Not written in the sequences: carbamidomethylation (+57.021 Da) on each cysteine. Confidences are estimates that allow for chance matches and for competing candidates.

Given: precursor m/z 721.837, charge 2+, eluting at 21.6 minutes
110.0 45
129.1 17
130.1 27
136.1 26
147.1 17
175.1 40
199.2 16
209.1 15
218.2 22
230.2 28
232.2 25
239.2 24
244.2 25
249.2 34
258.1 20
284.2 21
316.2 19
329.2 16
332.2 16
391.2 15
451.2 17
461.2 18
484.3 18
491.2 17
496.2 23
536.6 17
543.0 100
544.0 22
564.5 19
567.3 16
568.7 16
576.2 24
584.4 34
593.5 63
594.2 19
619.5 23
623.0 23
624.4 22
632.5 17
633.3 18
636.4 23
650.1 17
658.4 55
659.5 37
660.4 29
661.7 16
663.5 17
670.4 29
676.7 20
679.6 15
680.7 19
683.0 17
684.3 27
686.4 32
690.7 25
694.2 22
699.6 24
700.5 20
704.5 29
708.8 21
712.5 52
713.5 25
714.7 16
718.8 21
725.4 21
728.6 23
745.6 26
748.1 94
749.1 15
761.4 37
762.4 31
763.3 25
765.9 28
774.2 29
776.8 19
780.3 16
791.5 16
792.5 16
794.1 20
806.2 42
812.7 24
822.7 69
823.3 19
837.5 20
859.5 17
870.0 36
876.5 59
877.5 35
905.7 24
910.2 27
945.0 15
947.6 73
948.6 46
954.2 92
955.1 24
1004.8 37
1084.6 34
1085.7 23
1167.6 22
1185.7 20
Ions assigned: imm H 110.0; y1 175.1; a2 230.2; y2 232.2; b2 258.1; b4 496.2; y10²⁺ 543.0; b5 567.3; y11²⁺ 593.5; y6 660.4; y12²⁺ 686.4; y7 761.4; y8-NH3 859.5; y8 876.5; y8 isotope 877.5; y9 947.6; y9 isotope 948.6; y10 1084.6; y10 isotope 1085.7; y11-H2O 1167.6; y11 1185.7
Best candidate: AWTHADTAEVEGR
Estimated confidence: confident, 99%
PTMs: none
Molecular formula: C61H91N19O22
Calculated monoisotopic mass: 1441.6586 Da
Intensity explained: 28%
Bond coverage: 9 of 12
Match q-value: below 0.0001
Organism: Toxoplasma gondii
Stretches of unproven order: A8-E11

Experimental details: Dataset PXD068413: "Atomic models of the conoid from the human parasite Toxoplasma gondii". The origin of the sample is Toxoplasma gondii. The proteins were cleaved with trypsin. Instrument = Orbitrap Eclipse. Fragments were measured at unit resolution, so match them within 0.5 m/z.